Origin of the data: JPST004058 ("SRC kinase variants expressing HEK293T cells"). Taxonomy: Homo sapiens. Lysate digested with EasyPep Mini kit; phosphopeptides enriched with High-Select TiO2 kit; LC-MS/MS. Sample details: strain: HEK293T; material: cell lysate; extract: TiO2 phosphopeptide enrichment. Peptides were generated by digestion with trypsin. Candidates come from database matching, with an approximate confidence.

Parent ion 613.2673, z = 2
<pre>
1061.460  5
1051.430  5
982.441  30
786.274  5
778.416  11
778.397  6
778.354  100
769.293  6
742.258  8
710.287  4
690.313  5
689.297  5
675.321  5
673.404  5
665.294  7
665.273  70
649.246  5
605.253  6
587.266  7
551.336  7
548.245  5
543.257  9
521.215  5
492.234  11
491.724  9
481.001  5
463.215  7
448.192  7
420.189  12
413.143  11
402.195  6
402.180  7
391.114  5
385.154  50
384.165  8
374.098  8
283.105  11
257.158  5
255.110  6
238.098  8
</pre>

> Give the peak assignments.
mz,ion
665.273,y4
778.354,y5 +I
463.215,y6++ +F
982.441,y7 +G
491.724,y7++
283.105,b3-H2O
543.257,b5-H2O

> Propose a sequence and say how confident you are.
ENGFIY[+79.9663]FQK
ID confidence: 99%
Runners-up: n/a